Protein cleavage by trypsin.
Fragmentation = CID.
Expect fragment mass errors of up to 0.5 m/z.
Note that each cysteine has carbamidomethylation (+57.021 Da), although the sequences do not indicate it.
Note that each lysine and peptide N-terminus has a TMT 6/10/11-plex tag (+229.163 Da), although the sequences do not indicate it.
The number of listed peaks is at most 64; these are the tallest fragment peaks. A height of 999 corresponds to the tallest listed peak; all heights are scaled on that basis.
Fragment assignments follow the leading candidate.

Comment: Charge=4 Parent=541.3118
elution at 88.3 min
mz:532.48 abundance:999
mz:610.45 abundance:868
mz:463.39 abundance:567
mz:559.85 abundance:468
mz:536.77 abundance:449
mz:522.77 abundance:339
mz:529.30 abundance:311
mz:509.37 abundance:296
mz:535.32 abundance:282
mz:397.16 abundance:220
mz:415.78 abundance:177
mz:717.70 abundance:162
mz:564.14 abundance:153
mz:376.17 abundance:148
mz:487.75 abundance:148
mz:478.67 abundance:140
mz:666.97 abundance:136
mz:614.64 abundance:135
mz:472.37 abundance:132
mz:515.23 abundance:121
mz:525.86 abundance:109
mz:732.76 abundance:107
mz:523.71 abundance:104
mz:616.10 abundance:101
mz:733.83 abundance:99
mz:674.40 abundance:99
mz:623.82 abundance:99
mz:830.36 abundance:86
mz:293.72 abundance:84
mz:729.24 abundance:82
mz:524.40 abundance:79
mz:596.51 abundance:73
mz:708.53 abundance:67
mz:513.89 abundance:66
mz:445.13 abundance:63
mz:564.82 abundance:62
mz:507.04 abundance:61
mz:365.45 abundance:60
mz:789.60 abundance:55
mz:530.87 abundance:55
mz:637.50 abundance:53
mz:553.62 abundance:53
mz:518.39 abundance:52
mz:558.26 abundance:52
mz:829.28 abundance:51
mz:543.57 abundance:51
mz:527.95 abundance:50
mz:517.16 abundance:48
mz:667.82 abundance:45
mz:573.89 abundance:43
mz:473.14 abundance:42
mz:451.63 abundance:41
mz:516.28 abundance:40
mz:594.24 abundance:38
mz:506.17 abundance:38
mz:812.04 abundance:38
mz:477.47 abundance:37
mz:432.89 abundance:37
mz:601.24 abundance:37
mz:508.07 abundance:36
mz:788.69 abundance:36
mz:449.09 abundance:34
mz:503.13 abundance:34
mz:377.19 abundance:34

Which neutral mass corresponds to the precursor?
It comes to 2161.218 Da, via (m/z − 1.00728) × 4.

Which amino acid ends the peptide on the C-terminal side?
Lysine, symbol K.

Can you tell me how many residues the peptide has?
Residue count: 15.

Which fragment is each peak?
293.72  y3 2+
376.17  y1
377.19  y1 M+1
463.39  b7-H2O 2+
472.37  b7 2+ or y2-NH3
509.37  y6 2+
517.16  b3
522.77  b8 2+
536.77  prec-H2O 4+
559.85  y7 2+
610.45  y8 2+
666.97  y9 2+
717.70  y10 2+
830.36  b6

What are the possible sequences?
ATDVLTITTDRCPLK
Posterior probability: 99%
Other candidates: n/a

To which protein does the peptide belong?
Small ribosomal subunit protein mS35 (Mrps35, Q8BJZ4), residues 198 to 212.

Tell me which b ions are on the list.
b3, b6 and b8.

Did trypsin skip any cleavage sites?
The count is 1, after R11.